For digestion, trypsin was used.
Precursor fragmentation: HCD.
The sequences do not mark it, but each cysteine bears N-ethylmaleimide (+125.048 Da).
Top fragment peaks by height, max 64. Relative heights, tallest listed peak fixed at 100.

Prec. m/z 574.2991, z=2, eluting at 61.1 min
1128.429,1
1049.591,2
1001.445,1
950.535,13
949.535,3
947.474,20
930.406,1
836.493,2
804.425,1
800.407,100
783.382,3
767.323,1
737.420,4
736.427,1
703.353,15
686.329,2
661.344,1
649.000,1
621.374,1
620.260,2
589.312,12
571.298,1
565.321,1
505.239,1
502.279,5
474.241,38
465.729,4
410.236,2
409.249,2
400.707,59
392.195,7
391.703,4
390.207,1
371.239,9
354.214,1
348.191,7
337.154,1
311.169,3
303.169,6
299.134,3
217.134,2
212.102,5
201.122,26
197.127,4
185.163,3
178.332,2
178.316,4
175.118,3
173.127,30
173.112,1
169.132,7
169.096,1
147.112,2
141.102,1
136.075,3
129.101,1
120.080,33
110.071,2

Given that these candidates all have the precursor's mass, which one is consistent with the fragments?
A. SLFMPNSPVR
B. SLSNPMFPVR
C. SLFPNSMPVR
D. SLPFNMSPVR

SLFPNSMPVR, option C. Matches among the b and y ions: 8 for A, 5 for B, 11 for C and 7 for D.

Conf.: secure
Ions assigned: 175.12 (y(1)) | 371.24 (y(3)) | 502.28 (y(4)) | 589.31 (y(5)) | 703.35 (y(6)) | 800.41 (y(7)) | 400.71 (y(7)++) | 947.47 (y(8)) | 474.24 (y(8)++) | 201.12 (b(2)) | 348.19 (b(3)) | 354.21 (y(3)-NH3) | 571.30 (y(5)-H2O) | 686.33 (y(6)-NH3) | 783.38 (y(7)-NH3) | 391.70 (y(7)-H2O++) | 392.20 (y(7)-NH3++) | 465.73 (y(8)-NH3++) | 173.13 (a(2)) | 169.13 (internal PV-CO) | 197.13 (internal PV) | 212.10 (internal PN) | 299.13 (internal PNS) | 120.08 (Imm-F)